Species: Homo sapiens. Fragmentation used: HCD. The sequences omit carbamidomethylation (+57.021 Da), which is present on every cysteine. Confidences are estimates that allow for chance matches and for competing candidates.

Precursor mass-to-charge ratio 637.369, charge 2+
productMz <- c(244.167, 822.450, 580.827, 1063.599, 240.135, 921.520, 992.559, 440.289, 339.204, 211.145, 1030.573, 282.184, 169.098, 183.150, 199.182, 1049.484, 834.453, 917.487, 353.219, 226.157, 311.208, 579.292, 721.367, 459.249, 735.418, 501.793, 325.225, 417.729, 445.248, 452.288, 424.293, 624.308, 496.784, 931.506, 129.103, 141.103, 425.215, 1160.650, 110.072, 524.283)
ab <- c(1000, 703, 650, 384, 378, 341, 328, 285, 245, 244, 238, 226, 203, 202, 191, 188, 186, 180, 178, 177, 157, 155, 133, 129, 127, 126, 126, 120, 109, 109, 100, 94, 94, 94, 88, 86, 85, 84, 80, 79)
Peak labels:
m/z 110.072: immonium H
m/z 129.103: y1-H2O+
m/z 141.103: int(PA-CO)
m/z 169.098: int(PA)
m/z 183.150: a2+
m/z 211.145: b2+
m/z 226.157: y2-H2O+
m/z 240.135: int(PAA)
m/z 244.167: y2+
m/z 282.184: b3+
m/z 325.225: y3-H2O+
m/z 339.204: int(PAAV)
m/z 353.219: b4+
m/z 417.729: b9++
m/z 424.293: a5+
m/z 440.289: y4+
m/z 452.288: b5+
m/z 496.784: y10++
m/z 580.827: y12++
m/z 735.418: y7+
m/z 822.450: y8+
m/z 834.453: b9+
m/z 921.520: y9+
m/z 931.506: b10+
m/z 992.559: y10+
m/z 1030.573: b11+
m/z 1063.599: y11+
m/z 1160.650: y12+
Rank 1: LPAAVSSAHPVPK, probability 99%
Mods: none | Theoretical neutral mass: 1272.7190 Da | Matched intensity: 81% | Bonds covered: 9 of 12